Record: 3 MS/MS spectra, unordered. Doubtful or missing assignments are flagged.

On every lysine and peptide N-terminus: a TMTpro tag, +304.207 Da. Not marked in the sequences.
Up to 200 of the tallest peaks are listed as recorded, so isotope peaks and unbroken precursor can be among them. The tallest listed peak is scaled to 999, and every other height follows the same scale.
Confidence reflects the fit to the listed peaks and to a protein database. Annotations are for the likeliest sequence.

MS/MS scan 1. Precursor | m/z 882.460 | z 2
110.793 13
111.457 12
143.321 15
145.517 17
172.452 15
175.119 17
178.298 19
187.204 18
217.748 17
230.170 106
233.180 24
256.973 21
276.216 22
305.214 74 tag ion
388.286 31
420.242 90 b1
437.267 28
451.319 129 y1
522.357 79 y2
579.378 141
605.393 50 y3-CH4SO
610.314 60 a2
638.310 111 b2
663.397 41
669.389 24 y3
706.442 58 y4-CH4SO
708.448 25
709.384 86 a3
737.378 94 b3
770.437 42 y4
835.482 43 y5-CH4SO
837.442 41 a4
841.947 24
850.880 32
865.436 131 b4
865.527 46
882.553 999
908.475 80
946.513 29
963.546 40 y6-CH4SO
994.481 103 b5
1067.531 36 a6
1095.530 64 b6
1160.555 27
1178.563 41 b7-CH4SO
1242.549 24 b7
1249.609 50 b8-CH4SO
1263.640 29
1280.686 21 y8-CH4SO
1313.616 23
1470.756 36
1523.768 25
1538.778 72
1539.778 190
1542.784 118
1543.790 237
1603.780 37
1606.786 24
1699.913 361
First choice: DW[Dioxidation]VQETM[Oxidation]AK
Estimated confidence: 90%
Also possible: n/a
Formula: C64[13C]14H124N14[15N]4O25S
Calculated mass: 1762.9057 Da
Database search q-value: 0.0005
Source protein: Haptoglobin (Hp, Q61646)
Taxon: Mus musculus

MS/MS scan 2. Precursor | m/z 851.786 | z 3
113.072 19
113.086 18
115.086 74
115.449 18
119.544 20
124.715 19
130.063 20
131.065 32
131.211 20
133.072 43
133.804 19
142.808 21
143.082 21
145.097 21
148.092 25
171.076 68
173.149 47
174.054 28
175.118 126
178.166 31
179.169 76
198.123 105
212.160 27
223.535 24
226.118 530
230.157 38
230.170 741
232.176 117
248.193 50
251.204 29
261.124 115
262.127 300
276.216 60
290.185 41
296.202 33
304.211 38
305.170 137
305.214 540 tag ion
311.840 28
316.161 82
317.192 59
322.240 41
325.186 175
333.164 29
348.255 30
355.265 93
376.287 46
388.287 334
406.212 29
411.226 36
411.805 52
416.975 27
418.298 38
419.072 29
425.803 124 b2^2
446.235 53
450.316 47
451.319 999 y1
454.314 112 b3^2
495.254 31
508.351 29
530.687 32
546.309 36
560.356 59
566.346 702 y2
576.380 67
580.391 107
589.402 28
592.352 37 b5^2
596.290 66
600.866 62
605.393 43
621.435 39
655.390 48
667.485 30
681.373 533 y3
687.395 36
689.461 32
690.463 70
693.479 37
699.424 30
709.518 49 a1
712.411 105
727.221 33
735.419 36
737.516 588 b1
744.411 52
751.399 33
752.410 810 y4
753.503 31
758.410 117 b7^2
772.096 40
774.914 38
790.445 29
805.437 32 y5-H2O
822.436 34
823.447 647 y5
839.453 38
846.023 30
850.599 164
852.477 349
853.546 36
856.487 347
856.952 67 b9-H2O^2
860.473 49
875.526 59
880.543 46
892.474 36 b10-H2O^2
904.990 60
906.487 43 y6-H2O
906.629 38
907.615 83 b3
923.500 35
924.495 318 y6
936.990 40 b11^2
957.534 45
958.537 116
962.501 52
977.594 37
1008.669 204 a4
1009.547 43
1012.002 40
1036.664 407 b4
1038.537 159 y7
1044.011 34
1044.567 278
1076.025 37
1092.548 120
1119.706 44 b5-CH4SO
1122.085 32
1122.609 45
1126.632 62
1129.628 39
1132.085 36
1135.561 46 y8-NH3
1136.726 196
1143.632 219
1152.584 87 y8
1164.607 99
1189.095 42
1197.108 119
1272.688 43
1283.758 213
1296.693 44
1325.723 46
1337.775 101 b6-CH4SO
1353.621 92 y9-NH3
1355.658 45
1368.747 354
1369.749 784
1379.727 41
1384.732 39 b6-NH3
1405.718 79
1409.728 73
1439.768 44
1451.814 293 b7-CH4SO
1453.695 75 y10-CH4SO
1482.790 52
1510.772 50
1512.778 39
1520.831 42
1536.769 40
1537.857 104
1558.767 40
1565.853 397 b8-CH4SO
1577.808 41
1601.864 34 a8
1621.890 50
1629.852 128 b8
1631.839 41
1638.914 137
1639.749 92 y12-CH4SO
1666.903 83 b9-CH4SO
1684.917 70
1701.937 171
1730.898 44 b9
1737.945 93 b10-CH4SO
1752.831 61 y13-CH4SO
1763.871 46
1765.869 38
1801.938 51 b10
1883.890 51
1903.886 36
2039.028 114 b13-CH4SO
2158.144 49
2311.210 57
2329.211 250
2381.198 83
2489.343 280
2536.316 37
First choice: KLGEM[Oxidation]W[Dioxidation]NNTAADDK
Estimated confidence: 90%
Also possible: n/a
Formula: C91[13C]21H180N22[15N]6O36S
Calculated mass: 2552.3362 Da
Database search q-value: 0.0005

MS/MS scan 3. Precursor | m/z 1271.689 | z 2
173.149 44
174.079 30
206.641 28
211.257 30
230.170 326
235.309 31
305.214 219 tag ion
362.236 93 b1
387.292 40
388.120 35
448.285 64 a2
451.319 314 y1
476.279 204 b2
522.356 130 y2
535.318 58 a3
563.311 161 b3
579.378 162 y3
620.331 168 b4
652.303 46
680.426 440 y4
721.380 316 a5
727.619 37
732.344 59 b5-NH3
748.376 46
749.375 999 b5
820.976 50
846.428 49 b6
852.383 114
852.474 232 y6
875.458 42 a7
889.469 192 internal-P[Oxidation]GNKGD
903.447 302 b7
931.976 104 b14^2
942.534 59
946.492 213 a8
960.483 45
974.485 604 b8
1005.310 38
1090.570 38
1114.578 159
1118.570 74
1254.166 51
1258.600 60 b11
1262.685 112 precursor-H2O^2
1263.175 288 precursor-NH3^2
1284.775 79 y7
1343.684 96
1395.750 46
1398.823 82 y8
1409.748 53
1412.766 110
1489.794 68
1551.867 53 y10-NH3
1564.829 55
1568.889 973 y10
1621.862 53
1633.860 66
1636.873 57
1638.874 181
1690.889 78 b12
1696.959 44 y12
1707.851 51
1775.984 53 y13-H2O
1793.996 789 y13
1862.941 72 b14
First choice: GNSGEPGAP[Oxidation]GNKGDTGAK
Estimated confidence: 75%
Also possible: n/a

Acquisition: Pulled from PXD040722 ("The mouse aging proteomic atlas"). Taxonomy: Mus musculus. Digestion: trypsin. For these measurements the instrument was Orbitrap Fusion Lumos.